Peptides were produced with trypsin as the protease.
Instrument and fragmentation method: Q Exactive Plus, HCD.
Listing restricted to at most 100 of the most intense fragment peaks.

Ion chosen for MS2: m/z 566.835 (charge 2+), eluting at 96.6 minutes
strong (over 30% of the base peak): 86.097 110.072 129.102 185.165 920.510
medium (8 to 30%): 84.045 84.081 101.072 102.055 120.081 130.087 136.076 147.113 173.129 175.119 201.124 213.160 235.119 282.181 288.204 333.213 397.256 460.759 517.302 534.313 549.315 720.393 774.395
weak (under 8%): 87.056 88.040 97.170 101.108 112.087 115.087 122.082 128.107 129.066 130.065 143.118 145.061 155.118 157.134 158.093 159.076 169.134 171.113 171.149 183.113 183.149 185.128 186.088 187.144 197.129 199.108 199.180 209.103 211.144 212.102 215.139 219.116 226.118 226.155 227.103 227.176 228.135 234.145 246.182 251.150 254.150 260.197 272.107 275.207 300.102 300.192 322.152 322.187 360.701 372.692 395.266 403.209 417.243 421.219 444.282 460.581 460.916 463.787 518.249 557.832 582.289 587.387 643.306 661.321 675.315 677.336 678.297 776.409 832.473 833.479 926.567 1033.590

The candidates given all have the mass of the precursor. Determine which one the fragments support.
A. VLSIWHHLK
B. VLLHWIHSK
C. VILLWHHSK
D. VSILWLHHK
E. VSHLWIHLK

Candidate A. Matched ions (b and y): 14 for A, 7 for B, 7 for C, 9 for D and 5 for E.

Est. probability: 99%
Assigned peaks:
84.08: immonium K-17
86.10: immonium L/I
101.11: immonium K
110.07: immonium H
129.10: y1-18
130.09: y1-17
147.11: y1
173.13: int(LS-28)
183.11: int(LS-18)
185.17: a2
201.12: int(LS)
213.16: b2
251.15: int(HL)
260.20: y2
282.18: b3-18
300.19: b3
360.70: y5^2
395.27: b4-18
397.26: y3
417.24: y6^2
460.76: y7^2
517.30: y8^2
534.31: y4
557.83: precursor-18^2
720.39: y5
833.48: y6
920.51: y7
1033.59: y8